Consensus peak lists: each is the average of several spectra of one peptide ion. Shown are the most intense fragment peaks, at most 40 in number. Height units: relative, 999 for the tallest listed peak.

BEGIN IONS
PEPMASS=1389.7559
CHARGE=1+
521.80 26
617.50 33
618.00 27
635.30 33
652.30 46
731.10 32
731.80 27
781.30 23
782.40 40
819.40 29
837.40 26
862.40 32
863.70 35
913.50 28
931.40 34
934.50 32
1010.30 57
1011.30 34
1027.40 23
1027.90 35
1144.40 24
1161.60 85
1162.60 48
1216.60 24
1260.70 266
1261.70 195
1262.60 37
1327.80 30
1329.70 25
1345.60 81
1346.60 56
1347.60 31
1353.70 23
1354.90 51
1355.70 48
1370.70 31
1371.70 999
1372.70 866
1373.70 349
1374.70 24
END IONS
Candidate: EVPLNTIIFMGR (0.90)
PTMs: none
Molecular formula: C63H104N16O17S
Matched intensity: 40%
Protein: Antithrombin-III (SERPINC1, P01008)
Location: 446-457
Order taken from the database: P3-R12
Ions assigned: y10 = 1161.60; y10 isotope = 1162.60; y11 = 1260.70; y11 isotope = 1261.70; precursor-18 = 1371.70

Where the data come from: The sample analysed here came from Homo sapiens. Fragmentation was carried out by CID. MS2 resolution: low (0.5 m/z tolerance).